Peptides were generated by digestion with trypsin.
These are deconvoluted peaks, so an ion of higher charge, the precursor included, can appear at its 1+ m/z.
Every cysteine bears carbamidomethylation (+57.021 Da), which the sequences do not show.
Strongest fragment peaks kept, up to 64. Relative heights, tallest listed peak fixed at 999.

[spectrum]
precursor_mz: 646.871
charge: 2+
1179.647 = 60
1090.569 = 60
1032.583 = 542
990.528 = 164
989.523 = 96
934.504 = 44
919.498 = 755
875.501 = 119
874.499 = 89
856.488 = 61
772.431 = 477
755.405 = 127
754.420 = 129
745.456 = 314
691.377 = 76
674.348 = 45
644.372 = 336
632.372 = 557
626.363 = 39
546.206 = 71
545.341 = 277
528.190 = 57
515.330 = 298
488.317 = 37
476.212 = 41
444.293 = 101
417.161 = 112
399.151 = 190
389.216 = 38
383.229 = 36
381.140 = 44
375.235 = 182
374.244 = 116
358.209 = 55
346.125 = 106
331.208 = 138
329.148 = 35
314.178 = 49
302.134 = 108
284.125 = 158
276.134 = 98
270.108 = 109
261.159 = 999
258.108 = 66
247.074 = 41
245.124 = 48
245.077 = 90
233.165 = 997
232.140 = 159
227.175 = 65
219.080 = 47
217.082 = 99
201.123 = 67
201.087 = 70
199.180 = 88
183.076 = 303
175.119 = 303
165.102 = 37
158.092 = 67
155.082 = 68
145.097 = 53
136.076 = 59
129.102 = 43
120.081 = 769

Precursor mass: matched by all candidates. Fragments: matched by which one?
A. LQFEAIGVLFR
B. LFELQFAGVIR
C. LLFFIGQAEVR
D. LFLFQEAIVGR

D. Match counts for b and y ions: 3 for A, 6 for B, 6 for C and 12 for D.

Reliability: 99%
Identified fragments: 120.08: immonium F, 158.09: y1-NH3, 175.12: y1, 183.08: EA-H2O internal, 201.09: EA internal, 232.14: y2, 233.17: a2, 258.11: QE internal, 261.16: b2, 276.13: FQ internal, 329.15: QEA internal, 331.21: y3, 374.24: b3, 389.22: LFQ internal, 444.29: y4, 476.21: FQEA internal, 515.33: y5, 626.36: y6-H2O, 644.37: y6, 754.42: y7-H2O, 755.41: y7-NH3, 772.43: y7, 919.50: y8, 1032.58: y9, 1179.65: y10